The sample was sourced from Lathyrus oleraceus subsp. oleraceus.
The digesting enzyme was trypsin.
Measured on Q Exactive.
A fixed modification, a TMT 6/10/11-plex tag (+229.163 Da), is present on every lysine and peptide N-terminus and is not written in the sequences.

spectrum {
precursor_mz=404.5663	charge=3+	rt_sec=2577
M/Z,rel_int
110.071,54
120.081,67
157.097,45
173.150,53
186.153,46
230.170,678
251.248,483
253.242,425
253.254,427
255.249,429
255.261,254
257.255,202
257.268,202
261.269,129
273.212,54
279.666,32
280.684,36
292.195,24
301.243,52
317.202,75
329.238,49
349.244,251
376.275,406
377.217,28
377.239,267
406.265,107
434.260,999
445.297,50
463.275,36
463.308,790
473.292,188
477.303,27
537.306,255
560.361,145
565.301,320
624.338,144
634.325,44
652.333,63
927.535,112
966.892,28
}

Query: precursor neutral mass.
1210.677 Da, from (m/z − 1.00728) × 3.

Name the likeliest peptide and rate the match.
FGMSPSK (firm, 99%)

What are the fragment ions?
* 120.08 = Imm-F
* 230.17 = cleaved tag
* 280.68 = y3^2
* 349.24 = a1
* 376.28 = y1
* 377.24 = b1
* 406.27 = a2
* 434.26 = b2
* 445.30 = y2-H2O
* 463.31 = y2
* 537.31 = a3
* 560.36 = y3
* 565.30 = b3
* 624.34 = a4
* 634.33 = b4-H2O
* 652.33 = b4

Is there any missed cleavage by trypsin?
No.

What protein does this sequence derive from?
AAA ATPase cdc48 (KIW84_031612, A0A9D4XVS1, Pisum sativum), residues 510 to 516; it is shared, with other genes numbering 2.

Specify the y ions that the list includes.
y1, y2 and y3.

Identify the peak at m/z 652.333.
The peak at m/z 652.333 is the ion b4, which here means the first 4 residues (FGMS), charge 1+.